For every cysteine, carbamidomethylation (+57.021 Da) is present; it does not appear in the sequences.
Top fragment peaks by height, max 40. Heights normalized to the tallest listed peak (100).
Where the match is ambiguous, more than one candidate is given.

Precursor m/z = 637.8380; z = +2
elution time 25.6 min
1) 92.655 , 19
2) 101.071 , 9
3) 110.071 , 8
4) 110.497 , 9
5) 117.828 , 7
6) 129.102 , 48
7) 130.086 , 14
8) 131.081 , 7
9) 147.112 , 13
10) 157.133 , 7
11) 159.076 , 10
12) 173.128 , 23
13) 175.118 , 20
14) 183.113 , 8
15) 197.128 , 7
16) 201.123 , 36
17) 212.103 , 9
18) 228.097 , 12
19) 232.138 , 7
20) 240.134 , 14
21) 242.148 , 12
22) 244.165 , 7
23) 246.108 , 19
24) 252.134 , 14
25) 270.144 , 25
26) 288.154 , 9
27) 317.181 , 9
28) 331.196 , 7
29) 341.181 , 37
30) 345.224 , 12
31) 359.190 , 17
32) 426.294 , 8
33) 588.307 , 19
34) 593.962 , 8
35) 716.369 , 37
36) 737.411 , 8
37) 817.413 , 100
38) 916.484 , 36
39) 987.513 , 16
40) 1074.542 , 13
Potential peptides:
* LSSAVTQNEAVR - 99%
PTMs: none
Elemental formula: C52H91N17O20
Calculated monoisotopic mass: 1273.6626 Da
Mass error: -0.9 ppm
Explained intensity: 68%
Bond coverage: 8 of 11
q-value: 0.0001
Protein: GRIP and coiled-coil domain containing 2 (GCC2, A0A671X7U7)
Protein positions: 1011-1022
Order not fixed by the main ion series: L1-S2, N8-E9, A10-V11
Ions assigned:
ion	m/z
immonium Q	101.071
internal SA-CO	131.081
internal SA	159.076
a2	173.128
y1	175.118
b2-H2O	183.113
b2	201.123
internal SSA-H2O	228.097
internal SSA	246.108
b3-H2O	270.144
b3	288.154
a4	331.196
b4-H2O	341.181
y3	345.224
b4	359.190
y5	588.307
y6	716.369
y7	817.413
y8	916.484
y9	987.513
y10	1074.542

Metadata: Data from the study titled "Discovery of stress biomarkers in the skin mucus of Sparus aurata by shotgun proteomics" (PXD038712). The specimen is from Sparus aurata. Recorded for this sample: material: skin mucus; treatment: hypoxia. The enzyme used for digestion was trypsin. Spectra from Q Exactive.